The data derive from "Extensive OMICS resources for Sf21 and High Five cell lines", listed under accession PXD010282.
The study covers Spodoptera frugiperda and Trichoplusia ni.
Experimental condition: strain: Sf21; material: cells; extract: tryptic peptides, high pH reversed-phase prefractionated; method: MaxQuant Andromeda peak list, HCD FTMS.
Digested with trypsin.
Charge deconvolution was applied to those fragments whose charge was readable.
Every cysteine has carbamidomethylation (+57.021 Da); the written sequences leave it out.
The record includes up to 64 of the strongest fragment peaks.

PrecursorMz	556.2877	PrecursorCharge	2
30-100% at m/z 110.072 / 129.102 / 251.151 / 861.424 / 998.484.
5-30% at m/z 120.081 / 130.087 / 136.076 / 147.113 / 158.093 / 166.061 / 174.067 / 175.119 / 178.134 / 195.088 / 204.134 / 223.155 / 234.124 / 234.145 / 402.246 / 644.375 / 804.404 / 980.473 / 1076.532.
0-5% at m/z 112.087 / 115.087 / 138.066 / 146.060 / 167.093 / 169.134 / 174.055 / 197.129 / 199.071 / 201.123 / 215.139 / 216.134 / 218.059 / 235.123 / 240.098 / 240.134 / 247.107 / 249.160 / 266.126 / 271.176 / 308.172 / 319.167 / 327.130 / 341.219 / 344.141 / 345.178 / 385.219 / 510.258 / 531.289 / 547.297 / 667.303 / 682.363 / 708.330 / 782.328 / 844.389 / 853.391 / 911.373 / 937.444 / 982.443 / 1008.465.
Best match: LHGCLENLR [99%]
Modified residues: only the fixed ones | Theoretical neutral mass: 1110.5604 Da | Bond coverage: 7 of 8 | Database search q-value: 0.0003 | Residues whose order the peaks leave open: N7-L8
Assigned peaks: 110.072 immonium H | 112.087 immonium R-NH3 | 158.093 y1-NH3+ | 167.093 internal HG-CO | 175.119 y1+ | 195.088 internal HG | 218.059 internal GC | 223.155 a2+ | 251.151 b2+ | 271.176 y2-NH3+ | 308.172 b3+ | 385.219 y3-NH3+ | 402.246 y3+ | 531.289 y4+ | 644.375 y5+ | 804.404 y6+ | 861.424 y7+ | 980.473 y8-H2O+ | 998.484 y8+